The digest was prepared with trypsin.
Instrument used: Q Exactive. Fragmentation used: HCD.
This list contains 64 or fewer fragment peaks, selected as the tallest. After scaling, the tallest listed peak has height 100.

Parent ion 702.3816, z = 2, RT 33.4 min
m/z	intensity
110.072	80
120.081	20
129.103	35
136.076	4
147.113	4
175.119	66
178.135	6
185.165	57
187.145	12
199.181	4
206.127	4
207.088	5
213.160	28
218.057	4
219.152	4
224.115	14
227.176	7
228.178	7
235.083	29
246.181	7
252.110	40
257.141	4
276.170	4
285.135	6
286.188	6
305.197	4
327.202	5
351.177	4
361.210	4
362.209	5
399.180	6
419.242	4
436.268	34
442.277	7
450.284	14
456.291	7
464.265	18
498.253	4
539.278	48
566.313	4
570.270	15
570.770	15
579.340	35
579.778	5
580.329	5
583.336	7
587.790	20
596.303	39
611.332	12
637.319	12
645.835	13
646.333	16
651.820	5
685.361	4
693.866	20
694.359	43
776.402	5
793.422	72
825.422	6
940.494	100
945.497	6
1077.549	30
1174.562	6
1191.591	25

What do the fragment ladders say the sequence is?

From precursor m/z 702.3816 and charge 2+, the neutral mass comes to 1402.749 Da.

y series read C-terminus first; origin at water plus a proton (19.018):
y1 175.119: +156.101 = R
y3 450.284: +275.165 = a mass that would fit F + K
y5 694.359: +244.075 = a mass that would fit D + E, or M(+15.99) + P
y6 793.422: +99.063 = V
y7 940.494: +147.072 = F
y8 1077.549: +137.055 = H
y9 1191.591: +114.042 = N
Mass difference, last y ion to MH+: 212.16 = a mass that would fit L/I + V

b series (read from the N-terminus; start 1.007, a proton):
b2 213.160: +212.153 = a mass that would fit L/I + V
b3 327.202: +114.042 = N
b4 464.265: +137.063 = H
b5 611.332: +147.067 = F
b7 825.422: +214.090 = a mass that would fit D + V

From b 825.422, y 694.359 and the neutral mass: 115.02 = D
From b 825.422, y 450.284 and the neutral mass: 129.06 = E

These steps get as far as <212.153>NHFVDE<275.165>R, leaving the gaps open.

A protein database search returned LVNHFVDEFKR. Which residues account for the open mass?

The gap of 212.153 is LV, calculated 212.152.
The gap of 275.165 is FK, calculated 275.163.
Calculated mass 1402.736 Da; observed 1402.749 Da.

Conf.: very high, 99%
Fragment matches:
y7: 940.494
immonium H: 110.072
y6: 793.422
y1: 175.119
a2: 185.165
y8++: 539.278
y5: 694.359
int. NH: 252.110
y9++: 596.303
a4: 436.268
y8: 1077.549
b2: 213.160
y9: 1191.591
y9-NH3++: 587.790
immonium F: 120.081
precursor-NH3++: 693.866
b4: 464.265
y10++ isotope: 646.333
int. NH-CO: 224.115
y3: 450.284
y10++: 645.835
y10-NH3++: 637.319
b5: 611.332
a5: 583.336
y9-NH3: 1174.562
b7: 825.422
int. HF: 285.135
int. NHF: 399.180
y2-NH3: 286.188
y6-NH3: 776.402
b3: 327.202
int. HF-CO: 257.141
int. VNH: 351.177
int. FK: 276.170